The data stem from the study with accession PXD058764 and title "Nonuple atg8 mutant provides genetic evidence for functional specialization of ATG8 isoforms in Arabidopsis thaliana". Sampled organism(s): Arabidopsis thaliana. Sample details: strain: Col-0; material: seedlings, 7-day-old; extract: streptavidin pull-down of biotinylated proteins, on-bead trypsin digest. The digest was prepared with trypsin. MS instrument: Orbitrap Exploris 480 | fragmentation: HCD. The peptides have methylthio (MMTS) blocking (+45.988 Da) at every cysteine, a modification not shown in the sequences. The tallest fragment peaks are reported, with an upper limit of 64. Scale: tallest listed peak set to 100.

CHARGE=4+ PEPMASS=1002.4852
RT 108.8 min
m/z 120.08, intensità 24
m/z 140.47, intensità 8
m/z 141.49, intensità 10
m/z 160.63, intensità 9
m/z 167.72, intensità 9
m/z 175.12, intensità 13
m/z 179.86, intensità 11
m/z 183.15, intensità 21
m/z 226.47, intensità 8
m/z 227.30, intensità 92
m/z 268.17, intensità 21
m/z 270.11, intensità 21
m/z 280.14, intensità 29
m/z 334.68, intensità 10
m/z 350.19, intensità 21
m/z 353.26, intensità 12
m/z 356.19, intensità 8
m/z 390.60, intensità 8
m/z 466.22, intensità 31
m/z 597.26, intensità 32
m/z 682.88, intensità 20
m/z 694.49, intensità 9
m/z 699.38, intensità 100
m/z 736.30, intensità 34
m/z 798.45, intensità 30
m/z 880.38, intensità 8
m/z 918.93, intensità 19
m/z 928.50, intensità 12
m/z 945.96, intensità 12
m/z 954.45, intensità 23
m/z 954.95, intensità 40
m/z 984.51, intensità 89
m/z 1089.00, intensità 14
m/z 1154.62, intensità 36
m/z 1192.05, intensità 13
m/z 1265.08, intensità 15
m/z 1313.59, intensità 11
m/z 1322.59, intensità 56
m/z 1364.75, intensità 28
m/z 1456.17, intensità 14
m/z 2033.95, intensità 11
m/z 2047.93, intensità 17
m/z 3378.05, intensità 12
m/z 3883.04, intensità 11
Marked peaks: F immonium = 120.08, y1 = 175.12, internal PLG = 268.17, internal PGD = 270.11, b3 = 280.14, y6^2 = 350.19, b4 = 466.22, b5 = 597.26, y13^2 = 682.88, y6 = 699.38, y7 = 798.45, b8 = 880.38, b17^2 = 918.93, b18^2 = 954.45, b18^2+i = 954.95, y9 = 984.51, b21^2 = 1089.00, y11 = 1154.62, b25-17^2 = 1313.59, y13 = 1364.75
Rank 1: AAHWMPGEPRPAYLDGSAPGDFGFDPLGLGEVPANLER (90%)
Elemental formula: C181H264N48O54S
Calculated monoisotopic mass: 4005.9108 Da
Precursor mass error: +0.2 ppm
Cleavages seen: 13 of 37
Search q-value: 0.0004
Protein: Chlorophyll a-b binding protein 6, chloroplastic (LHCA1, Q01667)
Protein's organism: Arabidopsis thaliana
Termini: one end was not made by the enzyme